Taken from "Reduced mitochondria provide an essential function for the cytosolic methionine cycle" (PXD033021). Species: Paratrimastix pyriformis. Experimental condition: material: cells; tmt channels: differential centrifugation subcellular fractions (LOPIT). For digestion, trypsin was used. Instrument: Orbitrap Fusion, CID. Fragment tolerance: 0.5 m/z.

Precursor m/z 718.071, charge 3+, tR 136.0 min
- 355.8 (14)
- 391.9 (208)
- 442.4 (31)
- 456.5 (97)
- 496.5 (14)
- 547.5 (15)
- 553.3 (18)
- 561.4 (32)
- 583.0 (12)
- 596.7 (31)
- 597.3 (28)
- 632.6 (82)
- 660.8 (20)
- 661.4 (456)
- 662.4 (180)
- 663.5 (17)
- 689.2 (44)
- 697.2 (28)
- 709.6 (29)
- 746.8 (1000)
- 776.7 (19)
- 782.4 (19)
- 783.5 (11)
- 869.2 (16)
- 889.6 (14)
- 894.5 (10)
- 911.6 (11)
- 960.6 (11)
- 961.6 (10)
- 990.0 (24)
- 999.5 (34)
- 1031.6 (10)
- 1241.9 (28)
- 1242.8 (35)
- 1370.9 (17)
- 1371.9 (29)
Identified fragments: {"746.8": "b12^2+", "661.4": "y5", "391.9": "b5^2+", "662.4": "y5 13C", "456.5": "b6^2+", "632.6": "b10^2+", "689.2": "b11^2+", "561.4": "b8^2+", "1241.9": "y11", "597.3": "b9^2+", "990.0": "b16^2+", "1370.9": "y12", "960.6": "y8", "1031.6": "y9"}
Likeliest peptide: [TMT6plex]-ALRPDEPLAALDPFIER [near certain]
Formula: C95[13C]4H159N24[15N]O28
Explained intensity: 83%
Bond coverage: 8 of 16
Protein match: X-ray repair cross-complementing protein 5 (PAPYR_6894, A0ABQ8UHH6)
Precursor neutral mass: 2151.191 Da